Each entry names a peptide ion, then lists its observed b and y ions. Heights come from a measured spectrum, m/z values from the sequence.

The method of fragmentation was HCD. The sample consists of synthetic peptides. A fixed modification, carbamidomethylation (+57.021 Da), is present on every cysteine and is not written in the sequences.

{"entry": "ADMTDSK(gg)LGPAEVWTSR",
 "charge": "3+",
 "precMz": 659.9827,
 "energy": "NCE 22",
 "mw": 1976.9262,
 "m_z": [175.119,187.071,262.151,275.143,318.112,324.677,363.199,389.198,419.159,473.243,501.754,517.235,534.186,549.278,558.296,621.218,648.346,665.801,679.365,722.881,777.389,780.394,830.918,848.426,863.356,896.438,945.479,953.952,976.440,1002.500,1033.462,1115.584,1330.594],
 "intensity": [7,24,15,6,10,10,28,5,14,94,63,6,8,100,22,8,66,35,13,23,54,46,94,26,7,62,47,19,28,53,36,8,9],
 "annotation": ["y1","b2","y2","y4(2+)","b3","y5(2+)","y3","y6(2+)","b4","y8(2+)","y9(2+)","b9(2+)","b5","y4","y10(2+)","b6","y5","b12(2+)","y11(2+)","y12(2+)","y6","y13(2+)","y14(2+)","y7","b7","y15(2+)","y8","y16(2+)","b8","y9","b9","y10","b12"]}

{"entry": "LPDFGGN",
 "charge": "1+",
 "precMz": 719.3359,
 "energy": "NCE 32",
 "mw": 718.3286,
 "m_z": [133.061,190.082,211.144,247.104,326.171,394.172,473.239,530.261,587.282,606.252],
 "intensity": [11,11,17,12,69,34,20,14,9,100],
 "annotation": ["y1","y2","b2","y3","b3","y4","b4","b5","b6","y6"]}

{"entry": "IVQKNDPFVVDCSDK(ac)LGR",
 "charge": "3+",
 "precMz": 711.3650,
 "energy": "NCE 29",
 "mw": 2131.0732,
 "m_z": [175.119,213.160,232.140,341.218,345.224,349.695,398.222,439.213,471.756,496.727,515.330,521.290,546.261,570.824,595.795,630.357,698.383,717.389,795.436,877.420,896.438,942.504,960.468,992.447,1041.573,1091.515,1190.583,1255.668,1434.705],
 "intensity": [7,22,27,8,16,2,13,9,14,5,21,11,7,2,2,22,18,45,10,55,2,50,8,100,25,68,12,2,5],
 "annotation": ["y1","b2","y2","b3","y3","b6(2+)","b7(2+)","y7(2+)","b8(2+)","y8(2+)","y4","b9(2+)","y9(2+)","b10(2+)","y10(2+)","y5","b6","y6","b7","y7","y15(2+)","b8","y16(2+)","y8","b9","y9","y10","b11","y12"]}

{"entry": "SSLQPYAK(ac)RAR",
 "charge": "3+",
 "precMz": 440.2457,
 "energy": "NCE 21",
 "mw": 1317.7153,
 "m_z": [175.071,288.155,322.204,416.214,452.262,516.291,572.833,616.349],
 "intensity": [7,2,1,3,100,45,43,11],
 "annotation": ["b2","b3","y5(2+)","b4","y7(2+)","y8(2+)","y9(2+)","y10(2+)"]}

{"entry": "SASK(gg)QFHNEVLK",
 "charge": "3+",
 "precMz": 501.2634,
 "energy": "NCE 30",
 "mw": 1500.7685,
 "m_z": [147.113,159.076,246.108,260.197,359.265,370.208,443.743,507.772,572.263,602.351,621.797,628.841,672.357,707.875,739.410,886.478,1014.537],
 "intensity": [24,32,2,12,4,4,8,5,5,9,5,14,100,19,11,9,9],
 "annotation": ["y1","b2","b3","y2","y3","y6(2+)","y7(2+)","y8(2+)","b9(2+)","y5","b10(2+)","y9(2+)","y10(2+)","y11(2+)","y6","y7","y8"]}

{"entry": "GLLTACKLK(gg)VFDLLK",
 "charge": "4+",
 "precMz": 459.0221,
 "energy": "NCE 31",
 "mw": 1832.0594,
 "m_z": [147.113,171.113,187.144,260.197,284.197,318.192,373.281,385.245,488.308,488.795,517.297,545.337,554.992,609.384,635.376,689.400,724.918,734.445,775.442,976.583,1089.667,1217.762],
 "intensity": [24,29,35,16,4,2,17,2,16,3,9,4,3,19,27,58,100,18,70,11,13,4],
 "annotation": ["y1","b2","y3(2+)","y2","b3","y5(2+)","y3","b4","y4","y7(2+)","y12(3+)","y8(2+)","y13(3+)","y9(2+)","y5","y10(2+)","y11(2+)","y6","y12(2+)","y7","y8","y9"]}

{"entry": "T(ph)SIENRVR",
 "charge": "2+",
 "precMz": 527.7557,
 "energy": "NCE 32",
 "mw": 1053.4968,
 "m_z": [175.119,272.669,274.187,337.191,393.733,430.288,437.249,544.331,673.374,786.458,873.490],
 "intensity": [28,34,6,5,6,1,100,5,8,2,1],
 "annotation": ["y1","y4(2+)","y2","y5(2+)","y6(2+)","y3","y7(2+)","y4","y5","y6","y7"]}

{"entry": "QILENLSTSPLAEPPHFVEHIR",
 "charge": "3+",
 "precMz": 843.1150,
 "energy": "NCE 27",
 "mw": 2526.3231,
 "m_z": [175.119,242.150,355.234,425.262,469.254,484.277,554.305,566.307,598.320,630.828,666.346,711.404,771.415,800.441,814.931,865.455,908.971,937.500,965.513,1022.534,1034.553,1087.055,1131.606,1143.598,1260.648,1331.686,1396.732,1541.822],
 "intensity": [13,37,16,4,10,7,7,100,9,6,9,6,57,9,34,30,91,4,29,46,10,34,70,54,16,7,3,11],
 "annotation": ["y1","b2","b3","y3","y7(2+)","b4","y4","y9(2+)","b5","y10(2+)","y11(2+)","b6","y13(2+)","y6","y14(2+)","y15(2+)","y16(2+)","y7","y17(2+)","y18(2+)","y8","y19(2+)","y9","y20(2+)","y10","y11","b13","y13"]}

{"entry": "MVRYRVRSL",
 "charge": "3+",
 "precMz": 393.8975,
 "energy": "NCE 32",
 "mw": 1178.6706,
 "m_z": [132.102,219.134,231.116,315.706,353.694,375.235,387.217,397.238,403.229,474.303,475.288,481.279,524.795],
 "intensity": [100,56,33,11,100,44,33,78,22,89,22,56,78],
 "annotation": ["y1","y2","b2","y5(2+)","b5(2+)","y3","b3","y6(2+)","b6(2+)","y4","y7(2+)","b7(2+)","b8(2+)"]}

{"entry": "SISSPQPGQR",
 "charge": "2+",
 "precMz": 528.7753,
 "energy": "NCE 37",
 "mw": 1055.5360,
 "m_z": [175.119,201.123,288.155,341.685,360.199,385.201,457.252,585.310,682.363,769.395,856.427],
 "intensity": [7,30,5,14,2,1,56,6,66,18,100],
 "annotation": ["y1","b2","b3","y6(2+)","y3","y7(2+)","y4","y5","y6","y7","y8"]}

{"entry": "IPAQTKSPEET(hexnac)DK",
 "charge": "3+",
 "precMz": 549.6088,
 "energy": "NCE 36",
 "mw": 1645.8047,
 "m_z": [147.113,211.144,262.140,282.181,410.240,511.287,639.382,726.414,952.510,1081.552],
 "intensity": [94,100,94,45,40,28,35,25,14,10],
 "annotation": ["y1","b2","y2","b3","b4","b5","b6","b7","b9","b10"]}